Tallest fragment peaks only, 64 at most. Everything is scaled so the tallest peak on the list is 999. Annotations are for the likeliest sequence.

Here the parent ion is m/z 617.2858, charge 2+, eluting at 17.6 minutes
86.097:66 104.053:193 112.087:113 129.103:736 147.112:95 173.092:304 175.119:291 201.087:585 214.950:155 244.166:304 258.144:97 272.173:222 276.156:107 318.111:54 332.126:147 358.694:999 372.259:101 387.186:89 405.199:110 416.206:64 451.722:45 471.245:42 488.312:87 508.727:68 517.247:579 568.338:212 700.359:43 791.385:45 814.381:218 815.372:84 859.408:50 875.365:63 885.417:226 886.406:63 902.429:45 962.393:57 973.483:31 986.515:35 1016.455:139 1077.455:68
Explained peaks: 175.119 = y1 +R, 272.173 = y2 +P, 358.694 = y6(2+), 416.206 = y7(2+) +D, 902.429 = y8 +A, 451.722 = y8(2+), 517.247 = y9(2+) +M, 201.087 = b2 +AE, 332.126 = b3 +M, 875.365 = b8, 962.393 = b9 +S, 814.381 = y7-NH3, 885.417 = y8-NH3, 1016.455 = y9-NH3, 508.727 = y9-NH3(2+), 173.092 = a2, 318.111 = int. MAD, 104.053 = imm. M, 112.087 = imm. R-NH3
Sequence: AEMADSNRSPR - 0.99
Modified residues: none
Chemical formula: C47H80N18O19S
Theoretical neutral mass: 1232.5568 Da
Error: +0.2 ppm
Explained intensity: 63%
Backbone bonds with an ion: 7 of 10
Protein's organism: Mus musculus
Order not fixed by the main ion series: A1-E2, S6-R8

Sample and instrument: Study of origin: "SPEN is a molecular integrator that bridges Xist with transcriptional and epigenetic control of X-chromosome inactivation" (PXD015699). The sample was obtained from Mus musculus. Sample conditions: material: nuclear extract; extract: GFP-trap immunoprecipitate. The proteins had been digested by trypsin. The fragmentation method was HCD, and the measurements were made on Q Exactive HF-X.